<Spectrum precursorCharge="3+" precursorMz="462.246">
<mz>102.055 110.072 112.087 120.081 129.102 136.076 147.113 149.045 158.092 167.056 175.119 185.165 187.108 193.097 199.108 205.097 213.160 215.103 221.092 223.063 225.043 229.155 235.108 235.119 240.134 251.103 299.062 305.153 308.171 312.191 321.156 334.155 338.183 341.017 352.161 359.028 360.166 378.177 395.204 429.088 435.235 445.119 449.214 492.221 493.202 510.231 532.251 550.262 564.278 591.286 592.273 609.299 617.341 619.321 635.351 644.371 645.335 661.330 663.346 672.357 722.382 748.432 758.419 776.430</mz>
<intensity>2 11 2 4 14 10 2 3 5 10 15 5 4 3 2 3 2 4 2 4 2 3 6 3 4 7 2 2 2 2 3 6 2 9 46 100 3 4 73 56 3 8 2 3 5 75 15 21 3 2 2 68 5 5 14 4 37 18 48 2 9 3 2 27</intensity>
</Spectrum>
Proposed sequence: DVHPTIIVDGYR (0.99)
PTMs: none | Chemical formula: C62H97N17O19 | Calculated mass: 1383.7147 Da | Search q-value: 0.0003 | Protein's organism: Nitrososphaera viennensis | Observed mass: 1383.716 Da | Order taken from the database: none
Identified fragments:
175.12 → y1+
338.18 → y2+
395.20 → y3+
510.23 → y4+
609.30 → y5+
305.15 → y5++
722.38 → y6+
635.35 → y11++
215.10 → b2+
352.16 → b3+
449.21 → b4+
550.26 → b5+
663.35 → b6+
776.43 → b7+
158.09 → y1-NH3+
321.16 → y2-NH3+
378.18 → y3-NH3+
492.22 → y4-H2O+
493.20 → y4-NH3+
591.29 → y5-H2O+
592.27 → y5-NH3+
334.16 → b3-H2O+
532.25 → b5-H2O+
645.34 → b6-H2O+
758.42 → b7-H2O+
187.11 → a2+
748.43 → a7+
185.17 → internal IV-CO
193.10 → internal GY-CO
199.11 → internal PT
213.16 → internal IV
221.09 → internal GY
235.12 → internal HP
312.19 → internal PTI
435.24 → internal VHPT
110.07 → imm H
112.09 → imm R-NH3
136.08 → imm Y

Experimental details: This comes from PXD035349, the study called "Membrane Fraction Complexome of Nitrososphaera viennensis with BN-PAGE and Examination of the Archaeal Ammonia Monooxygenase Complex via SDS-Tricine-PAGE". Source organism: Nitrososphaera viennensis EN76. The sample: strain: EN76; material: membrane fraction; medium: freshwater medium with ammonium chloride and pyruvate; setting: continuous bioreactor culture; extract: n-dodecyl-beta-D-maltoside solubilised membrane proteins, gel bands. Protease used: trypsin. The data come from Q Exactive HF. The software merged each recognised isotope cluster into one peak at charge 1.